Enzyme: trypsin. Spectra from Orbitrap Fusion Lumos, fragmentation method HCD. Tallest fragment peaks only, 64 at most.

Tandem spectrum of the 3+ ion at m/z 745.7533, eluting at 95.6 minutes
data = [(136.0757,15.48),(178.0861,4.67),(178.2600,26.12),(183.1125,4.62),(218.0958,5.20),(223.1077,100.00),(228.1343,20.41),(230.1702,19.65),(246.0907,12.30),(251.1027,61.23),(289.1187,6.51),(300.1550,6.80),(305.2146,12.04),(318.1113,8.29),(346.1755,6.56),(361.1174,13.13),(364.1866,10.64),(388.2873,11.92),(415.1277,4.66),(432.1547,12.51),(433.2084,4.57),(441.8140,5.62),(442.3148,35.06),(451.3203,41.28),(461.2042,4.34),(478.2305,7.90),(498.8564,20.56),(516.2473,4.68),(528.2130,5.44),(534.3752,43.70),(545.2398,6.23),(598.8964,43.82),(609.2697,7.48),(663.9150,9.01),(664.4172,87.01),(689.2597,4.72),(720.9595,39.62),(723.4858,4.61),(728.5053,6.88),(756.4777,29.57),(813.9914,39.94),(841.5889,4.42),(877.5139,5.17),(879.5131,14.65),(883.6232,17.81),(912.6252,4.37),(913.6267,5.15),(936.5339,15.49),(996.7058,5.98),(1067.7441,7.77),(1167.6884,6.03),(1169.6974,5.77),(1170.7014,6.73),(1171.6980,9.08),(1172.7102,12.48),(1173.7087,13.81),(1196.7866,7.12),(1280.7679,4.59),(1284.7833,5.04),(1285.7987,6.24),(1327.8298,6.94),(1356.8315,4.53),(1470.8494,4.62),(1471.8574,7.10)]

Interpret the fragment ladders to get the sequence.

Given a precursor m/z of 745.7533 and a charge of 3+, the neutral mass equals 2234.238 Da.

y ladder as read from the C-terminus, with water plus a proton (19.018) as the base:
y1 451.3203: +432.3025 = K(+304.21)
y2 883.6232: +432.3029 = K(+304.21)
y3 996.7058: +113.0826 = L/I
y4 1067.7441: +71.0383 = A
y5 1196.7866: +129.0425 = E
y6 1327.8298: +131.0432 = M
Mass difference, last y ion to MH+: 907.42 = a gap of unknown composition

b series, N-terminal residue first, counted from a proton (1.007):
b2 251.1027: +250.0954 = tentatively S + Y, order unknown
b3 364.1866: +113.0839 = L/I
b4 478.2305: +114.0439 = N
b5 609.2697: +131.0392 = M

Joining the ladders at b 609.2697 and y 1327.8298: 299.15 = tentatively L/I + W, order unknown

What the steps support is [gap 250.0954]LNM[gap 299.15]MEALK(tmtpro)K(tmtpro); they leave the rest open. Leu and Ile weigh the same, so both are written L.

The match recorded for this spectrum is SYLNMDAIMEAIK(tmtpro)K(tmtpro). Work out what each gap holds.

250.0954: SY, 250.095 by calculation
299.15: DAI, 299.148 by calculation
Total: 2234.230 Da calculated, 2234.238 Da from the precursor.

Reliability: 0.99
Fragment ions: a2 223.1077, y6(2+) 664.4172, b2 251.1027, y5(2+) 598.8964, y4(2+) 534.3752, y1 451.3203, y9(2+) 813.9914, y7(2+) 720.9595, y2(2+) 442.3148, y8(2+) 756.4777, y3(2+) 498.8564, int(LN) 228.1343, y2 883.6232, y11(2+) 936.5339, imm(Y) 136.0757, y10(2+) 879.5131, int(NMD) 361.1174, int(NMDA) 432.1547, int(NM) 246.0907, tag ion 305.2146, b3 364.1866, int(MDA) 318.1113, b4 478.2305, y4 1067.7441, b5 609.2697, y5 1196.7866, y6 1327.8298, int(DAI) 300.1550, b3-H2O 346.1755, y3 996.7058, int(NM-CO) 218.0958, b4-NH3 461.2042